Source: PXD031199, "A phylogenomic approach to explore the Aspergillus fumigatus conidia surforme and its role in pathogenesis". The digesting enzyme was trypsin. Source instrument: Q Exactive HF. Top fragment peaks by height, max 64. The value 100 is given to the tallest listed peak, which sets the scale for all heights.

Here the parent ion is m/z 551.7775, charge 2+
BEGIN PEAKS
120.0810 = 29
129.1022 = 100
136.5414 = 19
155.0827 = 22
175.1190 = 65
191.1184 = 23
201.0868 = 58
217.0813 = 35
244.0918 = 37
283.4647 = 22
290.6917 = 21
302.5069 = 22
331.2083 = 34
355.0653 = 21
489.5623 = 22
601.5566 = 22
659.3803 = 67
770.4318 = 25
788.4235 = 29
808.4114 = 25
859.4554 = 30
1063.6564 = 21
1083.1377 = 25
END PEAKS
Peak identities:
175.1190 → y1
331.2083 → y3
659.3803 → y6
788.4235 → y7
859.4554 → y8
244.0918 → b3
First choice: GGEAESQIGVR
Estimated probability: 0.99
Mods: none
Molecular formula: C44H75N15O18
Mass error: -0.9 ppm
Bonds covered: 5 of 10
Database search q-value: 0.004
Measured neutral mass: 1101.540 Da
Stretches of unproven order: G1-E3, S6-I8, G9-V10